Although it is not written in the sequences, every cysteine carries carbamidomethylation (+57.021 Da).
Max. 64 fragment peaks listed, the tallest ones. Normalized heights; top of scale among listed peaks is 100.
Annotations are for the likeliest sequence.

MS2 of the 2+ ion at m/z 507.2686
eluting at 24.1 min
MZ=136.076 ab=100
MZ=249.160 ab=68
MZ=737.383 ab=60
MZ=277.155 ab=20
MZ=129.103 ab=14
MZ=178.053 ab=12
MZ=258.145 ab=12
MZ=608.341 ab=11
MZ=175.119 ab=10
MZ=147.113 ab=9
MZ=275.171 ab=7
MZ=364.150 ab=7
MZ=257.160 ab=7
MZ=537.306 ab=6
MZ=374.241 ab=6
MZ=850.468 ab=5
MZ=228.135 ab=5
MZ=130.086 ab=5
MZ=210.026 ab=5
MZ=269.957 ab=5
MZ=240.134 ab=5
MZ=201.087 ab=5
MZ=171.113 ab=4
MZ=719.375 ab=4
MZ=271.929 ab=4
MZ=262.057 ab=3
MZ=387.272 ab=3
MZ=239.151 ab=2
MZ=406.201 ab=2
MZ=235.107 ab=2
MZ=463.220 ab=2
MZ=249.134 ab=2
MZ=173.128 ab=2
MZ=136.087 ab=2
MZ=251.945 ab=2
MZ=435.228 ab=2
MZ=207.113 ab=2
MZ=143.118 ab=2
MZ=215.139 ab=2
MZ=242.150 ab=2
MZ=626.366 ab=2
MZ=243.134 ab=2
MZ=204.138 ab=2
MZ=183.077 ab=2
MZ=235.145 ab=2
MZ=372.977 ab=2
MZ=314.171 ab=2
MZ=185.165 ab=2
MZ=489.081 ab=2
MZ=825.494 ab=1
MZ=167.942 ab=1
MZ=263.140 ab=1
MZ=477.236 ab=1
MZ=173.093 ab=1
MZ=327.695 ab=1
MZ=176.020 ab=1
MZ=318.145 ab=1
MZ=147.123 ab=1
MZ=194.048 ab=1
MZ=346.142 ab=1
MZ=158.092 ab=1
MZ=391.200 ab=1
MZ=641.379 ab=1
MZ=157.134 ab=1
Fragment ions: y1 = 147.113 | y2 = 275.171 | y3 = 374.241 | y4 = 537.306 | y5 = 608.341 | y6 = 737.383 | y7 = 850.468 | b2 = 277.155 | b3 = 406.201 | b4 = 477.236 | y1-H2O = 129.103 | y1-NH3 = 130.086 | y2-H2O = 257.160 | y2-NH3 = 258.145 | y6-H2O = 719.375 | a2 = 249.160 | int EA-CO = 173.093 | int EA-H2O = 183.077 | int EA = 201.087 | int AY-CO = 207.113 | int IE-CO = 215.139 | int VQ = 228.135 | int AY = 235.107 | int YV-CO = 235.145 | int IE = 243.134 | int YV = 263.140 | int IEA = 314.171 | int EAY-H2O = 346.142 | int EAY = 364.150 | int YVQ = 391.200 | int EAYV = 463.220 | Y immonium = 136.076
Possible peptides:
1. YIEAYVQK (confidence 99%)
Elemental formula: C48H72N10O14
Calculated monoisotopic mass: 1012.5229 Da
Intensity explained: 81%
Bond coverage: 7 of 7
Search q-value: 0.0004
Protein: Clathrin heavy chain (chcA, P25870)
Protein's organism: Dictyostelium discoideum

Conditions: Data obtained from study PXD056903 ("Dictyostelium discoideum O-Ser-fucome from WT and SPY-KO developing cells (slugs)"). Source organism: Dictyostelium discoideum. Sample conditions: strain: AX3; genotype: wild type; treatment: immunoprecipitation with anti-O-Ser-fucose antibody; extract: anti-FOS immunoprecipitate. Proteins were cut into peptides with trypsin. Spectra were recorded on Q Exactive Plus using HCD fragmentation.